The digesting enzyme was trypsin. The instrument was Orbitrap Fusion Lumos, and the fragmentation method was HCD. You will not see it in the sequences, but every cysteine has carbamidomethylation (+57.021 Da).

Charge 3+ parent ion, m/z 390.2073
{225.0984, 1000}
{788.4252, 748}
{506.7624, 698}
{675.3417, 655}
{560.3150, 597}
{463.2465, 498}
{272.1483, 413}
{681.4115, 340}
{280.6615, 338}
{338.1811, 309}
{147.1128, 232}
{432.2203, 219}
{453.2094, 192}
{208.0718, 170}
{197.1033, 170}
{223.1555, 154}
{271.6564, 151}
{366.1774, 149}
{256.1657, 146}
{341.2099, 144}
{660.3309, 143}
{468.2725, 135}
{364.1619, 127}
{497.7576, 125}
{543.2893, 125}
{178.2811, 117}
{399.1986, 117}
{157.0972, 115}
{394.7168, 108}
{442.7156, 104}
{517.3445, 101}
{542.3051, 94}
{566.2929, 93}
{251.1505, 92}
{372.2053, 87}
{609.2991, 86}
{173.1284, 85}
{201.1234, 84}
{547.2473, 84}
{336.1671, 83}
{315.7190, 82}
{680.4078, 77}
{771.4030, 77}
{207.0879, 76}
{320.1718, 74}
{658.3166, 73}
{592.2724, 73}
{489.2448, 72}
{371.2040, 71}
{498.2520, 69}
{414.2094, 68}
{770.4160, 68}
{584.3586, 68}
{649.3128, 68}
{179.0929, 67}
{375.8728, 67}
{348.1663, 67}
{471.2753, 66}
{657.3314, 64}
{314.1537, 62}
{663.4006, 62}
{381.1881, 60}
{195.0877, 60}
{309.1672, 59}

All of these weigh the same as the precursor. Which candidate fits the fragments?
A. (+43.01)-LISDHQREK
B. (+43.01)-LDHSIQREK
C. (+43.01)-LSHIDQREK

(C)

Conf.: 85%
Peak identities:
y1: 147.1128
b1: 157.0972
internal SH-CO: 197.1033
internal SH-H2O: 207.0879
internal HI-CO: 223.1555
internal SH: 225.0984
internal HI: 251.1505
y4-H2O 2+: 271.6564
y4-NH3 2+: 272.1483
y4 2+: 280.6615
y7 3+: 309.1672
internal SHI-H2O: 320.1718
internal SHI: 338.1811
internal HID: 366.1774
b3: 381.1881
y6 2+: 394.7168
internal QRE: 414.2094
internal SHID: 453.2094
y7 2+: 463.2465
y8-H2O 2+: 497.7576
y8-NH3 2+: 498.2520
y8 2+: 506.7624
y4-H2O: 542.3051
y4-NH3: 543.2893
y4: 560.3150
b5: 609.2991
y5-H2O: 657.3314
y5-NH3: 658.3166
y5: 675.3417
y6-H2O: 770.4160
y6-NH3: 771.4030
y6: 788.4252